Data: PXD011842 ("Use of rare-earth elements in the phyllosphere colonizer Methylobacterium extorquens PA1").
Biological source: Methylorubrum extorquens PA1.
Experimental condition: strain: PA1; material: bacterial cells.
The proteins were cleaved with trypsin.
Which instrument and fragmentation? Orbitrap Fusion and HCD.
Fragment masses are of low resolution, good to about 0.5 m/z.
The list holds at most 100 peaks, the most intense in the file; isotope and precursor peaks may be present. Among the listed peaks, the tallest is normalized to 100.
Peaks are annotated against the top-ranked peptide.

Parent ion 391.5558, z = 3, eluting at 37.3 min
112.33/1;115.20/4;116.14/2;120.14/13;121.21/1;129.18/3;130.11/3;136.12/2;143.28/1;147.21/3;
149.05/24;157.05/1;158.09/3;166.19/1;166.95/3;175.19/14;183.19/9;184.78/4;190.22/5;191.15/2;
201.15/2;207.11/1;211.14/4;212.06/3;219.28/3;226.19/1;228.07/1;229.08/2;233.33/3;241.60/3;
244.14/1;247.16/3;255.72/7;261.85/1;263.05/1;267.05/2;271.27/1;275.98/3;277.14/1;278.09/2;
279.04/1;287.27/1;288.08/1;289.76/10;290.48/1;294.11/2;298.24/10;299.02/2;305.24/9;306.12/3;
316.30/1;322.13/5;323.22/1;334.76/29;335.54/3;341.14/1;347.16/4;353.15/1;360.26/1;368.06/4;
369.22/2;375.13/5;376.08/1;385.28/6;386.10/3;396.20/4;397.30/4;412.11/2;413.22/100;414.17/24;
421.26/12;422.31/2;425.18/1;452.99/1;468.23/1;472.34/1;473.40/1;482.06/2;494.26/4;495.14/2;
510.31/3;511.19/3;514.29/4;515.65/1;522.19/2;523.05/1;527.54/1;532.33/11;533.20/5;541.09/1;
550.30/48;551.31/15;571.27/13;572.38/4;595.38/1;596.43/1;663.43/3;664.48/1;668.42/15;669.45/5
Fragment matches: 120.14 [immonium F], 158.09 [y1-17], 175.19 [y1], 255.72 [b5(2+)], 305.24 [y2-17], 322.13 [y2], 396.20 [b4-17], 413.22 [b4], 414.17 [b4 M+1], 421.26 [y3], 422.31 [y3 M+1], 510.31 [b5], 532.33 [y4-18], 550.30 [y4], 663.43 [y5], 664.48 [y5 M+1]
Sequences that fit:
- ARANPIEVFR (99%)
Modified residues: none | Monoisotopic mass: 1171.6462 Da | Intensity explained: 47% | Cleavages seen: 6 of 9 | Observed mass: 1171.646 Da